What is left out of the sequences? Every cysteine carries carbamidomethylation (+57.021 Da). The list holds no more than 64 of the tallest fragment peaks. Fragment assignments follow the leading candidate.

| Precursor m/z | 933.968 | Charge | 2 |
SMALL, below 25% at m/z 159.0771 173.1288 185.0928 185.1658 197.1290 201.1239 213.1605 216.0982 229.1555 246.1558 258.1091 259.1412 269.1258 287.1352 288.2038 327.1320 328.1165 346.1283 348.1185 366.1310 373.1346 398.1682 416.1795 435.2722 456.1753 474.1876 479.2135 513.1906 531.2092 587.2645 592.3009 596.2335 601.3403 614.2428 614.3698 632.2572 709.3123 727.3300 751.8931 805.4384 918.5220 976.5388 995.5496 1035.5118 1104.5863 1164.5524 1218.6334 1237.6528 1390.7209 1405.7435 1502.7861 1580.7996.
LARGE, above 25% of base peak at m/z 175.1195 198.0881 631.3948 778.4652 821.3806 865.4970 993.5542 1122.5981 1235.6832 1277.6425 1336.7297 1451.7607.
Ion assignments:
y1 175.1195
y2 288.2038
y3 435.2722
y5 631.3948
y6 778.4652
y7 865.4970
y8 993.5542
y9 1122.5981
y10 1235.6832
y11 1336.7297
y12 1451.7607
y13 1580.7996
b2 159.0771
b3 216.0982
b4 287.1352
b5 416.1795
b6 531.2092
b7 632.2572
y5-17 614.3698
y9-18 1104.5863
b3-18 198.0881
b4-18 269.1258
b5-18 398.1682
b6-18 513.1906
b7-18 614.2428
b8-18 727.3300
a4 259.1412
int(PV) 197.1290
int(EQ) 258.1091
int(EDT-18) 328.1165
int(EDT) 346.1283
int(GAED) 373.1346
Putative peptide: GTGAEDTLEQSFPVFLR
Match confidence: 0.99
Modifications: none
Formula: C83H127N21O28
Theoretical neutral mass: 1865.9159 Da
Intensity explained: 62%
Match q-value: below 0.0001
Measured neutral mass: 1865.921 Da

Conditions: The biological material was derived from Bombyx mori. Protein cleavage by trypsin. MS2 spectra: HCD, acquired on Orbitrap Exploris 480.